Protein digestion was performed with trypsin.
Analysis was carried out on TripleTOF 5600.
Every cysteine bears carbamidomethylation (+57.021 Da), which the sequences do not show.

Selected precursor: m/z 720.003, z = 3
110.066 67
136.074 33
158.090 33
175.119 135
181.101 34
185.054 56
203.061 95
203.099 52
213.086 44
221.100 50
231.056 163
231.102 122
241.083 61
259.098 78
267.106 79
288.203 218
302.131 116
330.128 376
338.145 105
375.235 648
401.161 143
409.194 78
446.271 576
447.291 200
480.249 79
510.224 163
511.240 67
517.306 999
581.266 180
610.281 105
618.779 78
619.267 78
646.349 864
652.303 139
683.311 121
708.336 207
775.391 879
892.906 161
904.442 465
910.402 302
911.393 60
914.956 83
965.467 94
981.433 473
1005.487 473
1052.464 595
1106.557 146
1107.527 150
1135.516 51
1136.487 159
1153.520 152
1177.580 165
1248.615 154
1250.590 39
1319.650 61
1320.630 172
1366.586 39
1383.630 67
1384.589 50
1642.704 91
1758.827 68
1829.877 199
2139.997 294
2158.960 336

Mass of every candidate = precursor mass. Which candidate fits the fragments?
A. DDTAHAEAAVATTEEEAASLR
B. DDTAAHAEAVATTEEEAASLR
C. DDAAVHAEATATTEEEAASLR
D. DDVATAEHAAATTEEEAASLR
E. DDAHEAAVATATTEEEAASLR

DDVATAEHAAATTEEEAASLR, option D.

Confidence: very high
Assigned peaks: 517.306 is y5, 775.391 is y7, 646.349 is y6, 375.235 is y3, 1052.464 is b11, 446.271 is y4, 1005.487 is y9, 981.433 is b10, 904.442 is y8, 330.128 is b3, 910.402 is b9, 288.203 is y2, 1177.580 is y11, 1248.615 is y12, 1153.520 is b12, 401.161 is b4, 175.119 is y1, 683.311 is b14-H2O++, 302.131 is a3, 338.145 is internal-AEH, 618.779 is b13-H2O++, 1319.650 is y13, 1135.516 is b12-H2O, 158.090 is y1-NH3